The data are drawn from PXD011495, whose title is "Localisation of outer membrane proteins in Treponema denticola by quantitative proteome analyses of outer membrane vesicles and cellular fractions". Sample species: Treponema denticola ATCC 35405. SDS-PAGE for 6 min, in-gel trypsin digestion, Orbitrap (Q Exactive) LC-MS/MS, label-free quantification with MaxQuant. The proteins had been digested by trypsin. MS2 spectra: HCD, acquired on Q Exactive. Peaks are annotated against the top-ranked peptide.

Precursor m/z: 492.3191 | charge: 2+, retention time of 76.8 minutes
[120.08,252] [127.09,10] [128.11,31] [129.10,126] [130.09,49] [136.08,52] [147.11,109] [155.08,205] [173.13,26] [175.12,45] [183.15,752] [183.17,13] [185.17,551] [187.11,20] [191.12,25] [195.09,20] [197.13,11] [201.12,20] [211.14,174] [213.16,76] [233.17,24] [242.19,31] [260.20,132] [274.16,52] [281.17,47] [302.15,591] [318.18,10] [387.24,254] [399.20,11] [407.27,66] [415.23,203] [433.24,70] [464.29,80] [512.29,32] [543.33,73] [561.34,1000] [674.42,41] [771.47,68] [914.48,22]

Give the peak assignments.
147.11,y1 +K
260.20,y2 +L
407.27,y3 +F
464.29,y4 +G
561.34,y5 +P
281.17,y5^2+
674.42,y6 +I
771.47,y7 +P
213.16,b2 +LV
129.10,y1-H2O
130.09,y1-NH3
242.19,y2-H2O
185.17,a2
127.09,int(PG-CO)
155.08,int(PG)
183.15,int(PI-CO)
197.13,int(VP)
211.14,int(PI)
302.15,int(PGF)
318.18,int(GFL)
415.23,int(IPGF)
512.29,int(PIPGF)
120.08,imm(F)

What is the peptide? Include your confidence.
LVPIPGFLK (high)

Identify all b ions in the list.
b2.

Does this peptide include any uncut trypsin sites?
None.

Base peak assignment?
The peak at m/z 561.34 comes from y5, that is, the last 5 residues (PGFLK), charge 1+.